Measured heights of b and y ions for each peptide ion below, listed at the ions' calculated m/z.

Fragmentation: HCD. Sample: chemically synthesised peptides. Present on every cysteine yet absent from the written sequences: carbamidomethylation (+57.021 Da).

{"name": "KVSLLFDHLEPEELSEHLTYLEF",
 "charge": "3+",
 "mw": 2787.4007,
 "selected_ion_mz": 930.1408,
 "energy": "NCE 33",
 "peak_mz": [166.086,228.171,295.129,315.203,408.213,428.287,470.766,527.308,541.371,571.276,591.830,626.316,640.356,688.439,704.877,769.398,785.408,803.466,825.940,869.457,924.949,933.978,940.525,1002.507,1051.510,1053.609,1059.049,1109.573,1182.652,1191.105,1247.647,1312.168],
 "relInt": [1.00,0.23,0.17,0.06,0.06,0.08,0.62,0.21,0.13,0.02,0.53,0.08,0.04,0.09,0.06,0.15,0.09,0.26,0.08,0.08,0.08,0.09,0.23,0.19,0.04,0.13,0.11,0.13,0.40,0.08,0.08,0.04],
 "label": ["y1","b2","y2","b3","y3","b4","b8(2+)","b9(2+)","b5","y4","b10(2+)","y10(2+)","b11(2+)","b6","b12(2+)","b13(2+)","y6","b7","b14(2+)","b15(2+)","y15(2+)","b16(2+)","b8","b17(2+)","y8","b9","b18(2+)","b19(2+)","b10","b20(2+)","b21(2+)","b22(2+)"]}

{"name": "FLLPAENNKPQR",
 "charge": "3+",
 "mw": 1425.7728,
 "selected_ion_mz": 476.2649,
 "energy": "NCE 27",
 "peak_mz": [175.119,261.160,374.244,400.230,443.230,478.749,527.275,583.817,640.359,642.368,756.411,885.454,956.491],
 "relInt": [0.01,0.28,0.02,0.08,0.03,0.06,1.00,0.48,0.04,0.02,0.03,0.02,0.02],
 "label": ["y1","b2","b3","y3","y7(2+)","y8(2+)","y9(2+)","y10(2+)","y11(2+)","y5","y6","y7","y8"]}

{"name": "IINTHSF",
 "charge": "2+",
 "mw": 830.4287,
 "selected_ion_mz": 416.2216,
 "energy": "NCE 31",
 "peak_mz": [166.086,253.118,290.166,333.682,390.177,442.266,579.325,666.357],
 "relInt": [0.95,0.86,0.58,0.19,1.00,0.46,0.42,0.04],
 "label": ["y1","y2","b5(2+)","b6(2+)","y3","b4","b5","b6"]}

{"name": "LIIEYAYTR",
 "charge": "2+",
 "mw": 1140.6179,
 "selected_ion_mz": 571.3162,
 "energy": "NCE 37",
 "peak_mz": [175.119,227.175,276.167,340.259,439.230,469.302,510.267,673.330,802.373,915.457,1028.541],
 "relInt": [0.24,0.64,0.08,0.03,0.14,0.01,0.27,0.82,0.67,1.00,0.07],
 "label": ["y1","b2","y2","b3","y3","b4","y4","y5","y6","y7","y8"]}